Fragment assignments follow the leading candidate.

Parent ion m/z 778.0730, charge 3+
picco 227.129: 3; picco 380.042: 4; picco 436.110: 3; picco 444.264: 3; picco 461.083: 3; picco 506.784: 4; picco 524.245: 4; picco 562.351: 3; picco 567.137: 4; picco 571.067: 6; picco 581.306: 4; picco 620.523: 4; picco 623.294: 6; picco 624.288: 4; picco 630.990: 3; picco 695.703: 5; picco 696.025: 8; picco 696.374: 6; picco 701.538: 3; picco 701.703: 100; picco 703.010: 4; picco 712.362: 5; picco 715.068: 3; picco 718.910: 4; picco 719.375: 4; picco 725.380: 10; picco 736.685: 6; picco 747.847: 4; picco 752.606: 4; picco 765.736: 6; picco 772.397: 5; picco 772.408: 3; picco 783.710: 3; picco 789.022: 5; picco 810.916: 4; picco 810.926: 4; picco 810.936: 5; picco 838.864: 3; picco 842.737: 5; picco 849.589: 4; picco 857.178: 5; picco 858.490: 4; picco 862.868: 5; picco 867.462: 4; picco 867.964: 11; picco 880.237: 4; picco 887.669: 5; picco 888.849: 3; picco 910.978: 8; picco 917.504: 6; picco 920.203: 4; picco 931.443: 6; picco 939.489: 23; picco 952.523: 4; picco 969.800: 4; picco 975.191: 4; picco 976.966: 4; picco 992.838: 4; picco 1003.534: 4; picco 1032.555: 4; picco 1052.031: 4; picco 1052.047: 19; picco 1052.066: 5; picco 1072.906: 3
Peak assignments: 701.70 y18+++, 939.49 y16++, 1052.05 y18++, 725.38 y19+++, 910.98 b17++, 712.36 b8+, 772.40 prec-NH3+++, 810.93 y13++, 867.46 y14++, 1003.53 y17++
Candidates:
  TGAPQGSLGEYLFERLTLKHD [high, 90%]
Mods: none
Formula: C104H162N28O33
Calculated monoisotopic mass: 2331.1859 Da
Mass error: +4.8 ppm
Cleavages seen: 7 of 20
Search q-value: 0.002
Neutral mass: 2331.197 Da

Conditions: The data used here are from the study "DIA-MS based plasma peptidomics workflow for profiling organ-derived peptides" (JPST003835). This sample is of Mus musculus origin. Sample details: material: plasma; extract: endogenous peptide extract. There was no protease digestion in this experiment. The instrument used was timsTOF HT.